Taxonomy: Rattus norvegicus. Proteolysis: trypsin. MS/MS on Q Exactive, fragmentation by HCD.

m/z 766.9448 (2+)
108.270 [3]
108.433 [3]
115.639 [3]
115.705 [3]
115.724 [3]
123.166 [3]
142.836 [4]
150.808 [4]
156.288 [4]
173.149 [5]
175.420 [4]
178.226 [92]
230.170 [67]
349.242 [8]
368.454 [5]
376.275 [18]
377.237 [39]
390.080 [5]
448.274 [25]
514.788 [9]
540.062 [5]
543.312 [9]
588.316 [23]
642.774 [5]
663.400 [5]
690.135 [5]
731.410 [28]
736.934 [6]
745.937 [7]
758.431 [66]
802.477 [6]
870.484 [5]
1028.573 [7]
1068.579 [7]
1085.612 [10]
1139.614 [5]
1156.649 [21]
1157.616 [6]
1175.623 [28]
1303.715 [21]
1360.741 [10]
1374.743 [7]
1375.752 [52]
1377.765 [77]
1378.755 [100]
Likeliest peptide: (tmt)-FAPTRPEEK(tmt)
Estimated probability: 0.99
Alternatives: none
PTMs: a TMT 6/10/11-plex tag on the N-terminus and a TMT 6/10/11-plex tag on K9
Calculated monoisotopic mass: 1531.8764 Da
Mass error: -0.9 ppm
Intensity explained: 40%
Cleavages seen: 5 of 8
Organism: Rattus norvegicus
Observed mass: 1531.875 Da
Peaks accounted for: 230.17 = intact tag | 758.43 = precursor-NH3^2 | 377.24 = b_1 | 731.41 = y_4 | 448.27 = b_2 | 1156.65 = y_8 | 376.28 = y_1 | 1085.61 = y_7 | 514.79 = b_7^2 | 543.31 = y_7^2 | 349.24 = a_1 | 1068.58 = y_7-NH3 | 1028.57 = b_7 | 1157.62 = b_8 | 802.48 = b_5 | 870.48 = y_5-NH3